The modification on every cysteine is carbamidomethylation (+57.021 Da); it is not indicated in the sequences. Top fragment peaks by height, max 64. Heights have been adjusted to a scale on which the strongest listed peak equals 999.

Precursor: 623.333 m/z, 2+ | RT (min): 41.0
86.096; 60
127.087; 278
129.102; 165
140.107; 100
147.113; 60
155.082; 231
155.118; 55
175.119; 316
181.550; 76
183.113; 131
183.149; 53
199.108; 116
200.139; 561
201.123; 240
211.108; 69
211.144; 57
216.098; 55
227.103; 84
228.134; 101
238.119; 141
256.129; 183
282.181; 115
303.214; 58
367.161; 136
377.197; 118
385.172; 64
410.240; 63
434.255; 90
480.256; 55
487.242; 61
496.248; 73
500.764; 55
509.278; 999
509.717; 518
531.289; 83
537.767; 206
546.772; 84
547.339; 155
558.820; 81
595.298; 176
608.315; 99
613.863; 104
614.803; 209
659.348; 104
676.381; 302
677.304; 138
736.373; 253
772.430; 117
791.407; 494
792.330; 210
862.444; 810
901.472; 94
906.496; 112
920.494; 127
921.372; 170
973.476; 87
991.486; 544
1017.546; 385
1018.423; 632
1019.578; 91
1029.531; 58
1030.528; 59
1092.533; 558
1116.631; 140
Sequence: EVPK[+56.0262]QQAAYR
Match probability: 90%
Mods: propionylation on K4 | Formula: C55H88N16O17 | Calculated mass: 1244.6513 Da | Share of listed intensity explained: 22% | Bond coverage: 6 of 9 | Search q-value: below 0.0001 | Protein: Protein RCC2 (RCC2, Q9P258) | Residues: 121-130 | Neutral mass: 1244.651 Da
Explained peaks: 175.12 [y1], 201.12 [a2], 211.11 [b2-H2O], 410.24 [internal-PK[+56.0262]Q], 480.26 [y4], 500.76 [y8-NH3++], 509.28 [y8++], 608.32 [y5], 736.37 [y6], 920.49 [y7], 1017.55 [y8]

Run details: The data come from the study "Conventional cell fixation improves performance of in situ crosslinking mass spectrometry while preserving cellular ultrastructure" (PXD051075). The study covers Escherichia coli and Homo sapiens. Live, formaldehyde-fixed or fixed+permeabilized A549 cells labeled with 1 mM NHS ester for 30 min, Tris-quenched, formaldehyde reversed by boiling, SP3 cleanup, trypsin digest, C18 ZipTip; nanoLC C18 50 cm, Orbitrap Eclipse DDA stepped HCD. Sample conditions: strain: A549; material: cells; treatment: no fixation; dose: 1 mM labeling reagent; time: 30 min labeling; medium: Ham's F-12K with 10% FBS. Peptides were produced with trypsin as the protease. MS2 spectra: HCD, acquired on Orbitrap Eclipse.